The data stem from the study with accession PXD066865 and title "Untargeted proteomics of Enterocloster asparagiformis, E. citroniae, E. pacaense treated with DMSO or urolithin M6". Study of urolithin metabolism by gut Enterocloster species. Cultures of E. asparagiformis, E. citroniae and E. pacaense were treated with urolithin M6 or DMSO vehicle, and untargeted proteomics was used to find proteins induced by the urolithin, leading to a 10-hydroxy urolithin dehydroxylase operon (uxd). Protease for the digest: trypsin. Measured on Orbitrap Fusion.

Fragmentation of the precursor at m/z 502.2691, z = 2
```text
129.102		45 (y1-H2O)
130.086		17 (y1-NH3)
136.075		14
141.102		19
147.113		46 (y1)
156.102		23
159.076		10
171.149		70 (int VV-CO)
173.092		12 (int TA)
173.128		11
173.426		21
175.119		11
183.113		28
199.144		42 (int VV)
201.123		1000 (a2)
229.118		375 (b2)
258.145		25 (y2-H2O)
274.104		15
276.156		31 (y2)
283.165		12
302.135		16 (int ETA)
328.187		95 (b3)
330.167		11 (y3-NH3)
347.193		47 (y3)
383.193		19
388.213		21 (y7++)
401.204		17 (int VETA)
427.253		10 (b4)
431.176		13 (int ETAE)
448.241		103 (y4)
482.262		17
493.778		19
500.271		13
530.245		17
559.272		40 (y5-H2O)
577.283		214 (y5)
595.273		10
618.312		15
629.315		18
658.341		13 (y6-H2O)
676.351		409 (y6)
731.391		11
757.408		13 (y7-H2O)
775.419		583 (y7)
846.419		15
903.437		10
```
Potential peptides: {"DIVVETAEK": "99%"}
Formula: C43H74N10O17
Theoretical neutral mass: 1002.5233 Da
Backbone bonds with an ion: 7 of 8
Species: [Clostridium] asparagiforme
Neutral mass: 1002.524 Da
Order taken from the database: D1-I2